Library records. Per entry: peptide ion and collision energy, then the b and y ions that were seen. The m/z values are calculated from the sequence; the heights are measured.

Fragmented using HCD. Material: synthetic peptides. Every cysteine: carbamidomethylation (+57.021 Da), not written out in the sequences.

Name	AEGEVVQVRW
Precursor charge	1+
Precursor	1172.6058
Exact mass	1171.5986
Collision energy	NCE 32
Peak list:
361.198 11 y2
387.151 28 b4
486.219 44 b5
585.288 30 b6
588.325 10 y4
713.346 21 b7
786.462 65 y6
812.415 17 b8
968.516 52 b9
972.526 100 y8

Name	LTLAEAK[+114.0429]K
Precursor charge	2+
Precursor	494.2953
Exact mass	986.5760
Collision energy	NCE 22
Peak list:
147.113 7 y1
215.139 48 b2
328.223 5 b3
387.229 41 y6²⁺
389.251 5 y2
399.260 9 b4
437.753 20 y7²⁺
460.288 17 y3
528.303 5 b5
589.330 41 y4
660.367 69 y5
773.452 100 y6
874.499 21 y7

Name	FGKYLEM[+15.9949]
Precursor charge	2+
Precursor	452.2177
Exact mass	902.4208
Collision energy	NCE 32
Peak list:
166.053 100 y1
205.097 9 b2
295.096 15 y2
333.192 18 b3
369.695 1 b6²⁺
408.180 11 y3
496.255 26 b4
571.243 9 y4
609.340 17 b5
699.338 11 y5
756.360 43 y6

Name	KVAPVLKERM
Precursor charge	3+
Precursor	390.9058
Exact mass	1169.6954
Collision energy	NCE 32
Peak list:
150.058 3 y1
228.171 1 b2
282.152 4 y4²⁺
299.208 14 b3
306.159 14 y2
338.694 4 y5²⁺
388.228 6 y6²⁺
396.261 7 b4
435.202 52 y3
436.755 90 y7²⁺
472.273 27 y8²⁺
495.329 12 b5
521.807 6 y9²⁺
563.297 100 y4
676.381 91 y5
775.449 29 y6
872.502 34 y7
943.539 2 y8

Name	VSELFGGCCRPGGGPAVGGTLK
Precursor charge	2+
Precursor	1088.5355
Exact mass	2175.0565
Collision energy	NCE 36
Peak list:
147.113 100 y1
187.108 44 b2
260.197 79 y2
316.150 100 b3
361.245 18 y3
418.266 30 y4
429.234 35 b4
475.287 95 y5
574.356 37 y6
742.446 12 y8
800.888 25 y17²⁺
874.422 18 y18²⁺
930.964 11 y19²⁺
1010.563 47 y12
1166.508 19 b10
1434.625 11 b14
1543.747 16 y16
1602.715 28 b16
1747.837 39 y18

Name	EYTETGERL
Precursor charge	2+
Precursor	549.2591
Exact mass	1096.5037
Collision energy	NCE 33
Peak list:
288.203 10 y2
293.113 10 b2
394.161 1 b3
417.246 5 y3
474.267 56 y4
575.315 100 y5
704.357 54 y6
805.405 89 y7
968.468 4 y8

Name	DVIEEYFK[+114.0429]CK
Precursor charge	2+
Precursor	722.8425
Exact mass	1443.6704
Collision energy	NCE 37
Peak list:
147.113 6 y1
215.103 100 b2
307.143 64 y2
328.187 21 b3
430.210 1 y5²⁺
457.229 11 b4
549.281 77 y3
586.272 4 b5
696.350 47 y4
859.413 36 y5
988.456 30 y6
1117.498 35 y7
1230.582 9 y8

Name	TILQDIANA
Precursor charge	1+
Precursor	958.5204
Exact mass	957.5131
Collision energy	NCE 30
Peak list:
204.098 23 y2
215.139 94 b2
328.223 52 b3
456.282 29 b4
571.309 100 b5
684.393 16 b6
755.430 12 b7

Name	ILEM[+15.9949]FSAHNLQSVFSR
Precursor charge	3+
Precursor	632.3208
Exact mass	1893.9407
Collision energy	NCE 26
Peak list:
175.119 2 y1
227.175 26 b2
254.648 3 y4²⁺
356.218 5 b3
409.219 9 y3
475.756 30 y8²⁺
503.253 2 b4
508.288 6 y4
530.250 4 b9²⁺
544.286 7 y9²⁺
579.804 5 y10²⁺
586.792 4 b10²⁺
595.320 23 y5
623.320 14 y11²⁺
650.322 3 b5
650.821 3 b11²⁺
696.855 21 y12²⁺
723.378 13 y6
737.354 5 b6
770.372 28 y13²⁺
808.391 8 b7
834.894 100 y14²⁺
836.462 5 y7
891.436 42 y15²⁺
945.450 12 b8
950.505 23 y8
1059.493 1 b9
1087.564 2 y9
1172.577 1 b10

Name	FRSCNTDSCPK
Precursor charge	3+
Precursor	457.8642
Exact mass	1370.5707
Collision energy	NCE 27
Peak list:
147.113 6 y1
244.166 54 y2
246.118 2 y4²⁺
276.123 4 b4²⁺
304.177 9 b2
333.145 7 b5²⁺
354.155 9 y6²⁺
383.669 18 b6²⁺
391.209 6 b3
404.196 13 y3
441.182 7 b7²⁺
491.228 92 y4
551.240 27 b4
606.255 100 y5
612.758 3 y10²⁺
665.282 50 b5
707.303 34 y6
821.346 6 y7